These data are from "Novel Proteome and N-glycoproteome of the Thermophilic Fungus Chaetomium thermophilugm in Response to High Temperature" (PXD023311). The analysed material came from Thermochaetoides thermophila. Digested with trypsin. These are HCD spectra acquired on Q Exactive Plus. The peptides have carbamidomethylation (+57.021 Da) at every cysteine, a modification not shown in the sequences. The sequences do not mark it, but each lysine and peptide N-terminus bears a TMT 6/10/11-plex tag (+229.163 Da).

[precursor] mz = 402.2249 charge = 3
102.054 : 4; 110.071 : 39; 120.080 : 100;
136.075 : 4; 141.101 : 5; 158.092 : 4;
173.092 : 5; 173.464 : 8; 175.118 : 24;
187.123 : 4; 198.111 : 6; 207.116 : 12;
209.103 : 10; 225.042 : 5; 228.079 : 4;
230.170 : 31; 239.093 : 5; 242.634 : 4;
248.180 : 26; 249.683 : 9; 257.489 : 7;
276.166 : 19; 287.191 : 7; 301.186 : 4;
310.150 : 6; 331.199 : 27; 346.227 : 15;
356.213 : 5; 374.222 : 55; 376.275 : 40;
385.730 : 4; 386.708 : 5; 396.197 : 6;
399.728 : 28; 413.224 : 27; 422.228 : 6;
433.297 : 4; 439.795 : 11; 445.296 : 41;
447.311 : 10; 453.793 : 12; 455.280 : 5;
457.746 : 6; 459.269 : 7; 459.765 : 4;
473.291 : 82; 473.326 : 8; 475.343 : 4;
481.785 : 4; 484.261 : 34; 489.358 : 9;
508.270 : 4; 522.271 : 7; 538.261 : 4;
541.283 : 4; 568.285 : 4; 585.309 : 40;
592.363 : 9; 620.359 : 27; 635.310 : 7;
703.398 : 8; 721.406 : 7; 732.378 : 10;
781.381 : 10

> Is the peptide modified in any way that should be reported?
None.

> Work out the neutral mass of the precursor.
With 1.00728 as the proton mass, (m/z − 1.00728) × 3 = 1203.653 Da.

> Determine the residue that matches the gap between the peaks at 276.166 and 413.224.
Difference 137.058, in line with histidine (H) (residue mass 137.059).

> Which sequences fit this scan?
  GSVFTAHTR [0.99]

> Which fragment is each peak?
F immonium 120.080, b3+ 473.291, b2+ 374.222, a3+ 445.296, y5+ 585.309, H immonium 110.071, y4+ 484.261, cleaved tag 230.170, b4+ 620.359, y3+ 413.224, y1+ 175.118, y2+ 276.166, a2+ 346.227, y3++ 207.116, AH internal 209.103, y6+ 732.378, a4+ 592.363, b5-H2O+ 703.398, b1+ 287.191, b5+ 721.406, y3-H2O++ 198.111, y3-NH3+ 396.197, TAH internal 310.150, TA internal 173.092, b3-H2O+ 455.280, b2-H2O+ 356.213, y1-NH3+ 158.092, y4++ 242.634, y5-NH3+ 568.285